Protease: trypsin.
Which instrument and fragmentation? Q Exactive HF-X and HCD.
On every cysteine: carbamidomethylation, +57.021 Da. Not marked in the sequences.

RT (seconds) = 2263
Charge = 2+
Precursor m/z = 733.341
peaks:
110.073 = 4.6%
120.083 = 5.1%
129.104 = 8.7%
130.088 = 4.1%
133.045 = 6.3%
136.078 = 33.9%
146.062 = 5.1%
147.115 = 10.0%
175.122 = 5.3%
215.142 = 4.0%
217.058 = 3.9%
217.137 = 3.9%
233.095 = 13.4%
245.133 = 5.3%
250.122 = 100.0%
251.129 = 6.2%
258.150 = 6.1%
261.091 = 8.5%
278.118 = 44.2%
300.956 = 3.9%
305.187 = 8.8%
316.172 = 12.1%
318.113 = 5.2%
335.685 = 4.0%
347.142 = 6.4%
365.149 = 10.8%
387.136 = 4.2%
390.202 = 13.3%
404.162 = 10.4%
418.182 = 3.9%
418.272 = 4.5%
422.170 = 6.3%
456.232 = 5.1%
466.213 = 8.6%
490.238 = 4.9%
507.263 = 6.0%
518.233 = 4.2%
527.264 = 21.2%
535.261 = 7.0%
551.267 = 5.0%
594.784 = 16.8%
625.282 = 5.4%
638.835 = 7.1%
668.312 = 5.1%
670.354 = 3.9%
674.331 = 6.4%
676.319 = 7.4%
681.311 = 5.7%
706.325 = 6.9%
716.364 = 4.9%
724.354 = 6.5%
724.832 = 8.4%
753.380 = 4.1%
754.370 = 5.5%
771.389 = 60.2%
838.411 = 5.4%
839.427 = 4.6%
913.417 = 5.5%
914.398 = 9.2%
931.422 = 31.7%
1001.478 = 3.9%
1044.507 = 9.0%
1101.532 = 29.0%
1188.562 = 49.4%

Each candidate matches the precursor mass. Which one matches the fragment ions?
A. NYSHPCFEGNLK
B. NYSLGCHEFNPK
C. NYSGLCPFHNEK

The answer is C. Matched b and y ions: 8 for A, 12 for B and 17 for C.

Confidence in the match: 99%
Peak annotations:
  110.073 imm. H
  120.083 imm. F
  129.104 y_1-H2O
  130.088 y_1-NH3
  133.045 imm. C(cam)
  136.078 imm. Y
  147.115 y_1
  217.137 PF-CO internal
  245.133 PF internal
  250.122 a_2
  258.150 y_2-H2O
  261.091 b_2-NH3
  278.118 b_2
  347.142 b_3-H2O
  365.149 b_3
  390.202 y_3
  404.162 b_4-H2O
  418.182 SGLC internal
  422.170 b_4
  466.213 y_7^2
  507.263 a_5
  518.233 b_5-NH3
  527.264 y_4
  535.261 b_5
  551.267 y_9^2
  594.784 y_10^2
  625.282 PFHNE internal
  674.331 y_5
  676.319 y_11^2
  724.832 precursor-NH3^2
  753.380 y_6-H2O
  754.370 y_6-NH3
  771.389 y_6
  913.417 y_7-H2O
  914.398 y_7-NH3
  931.422 y_7
  1044.507 y_8
  1101.532 y_9
  1188.562 y_10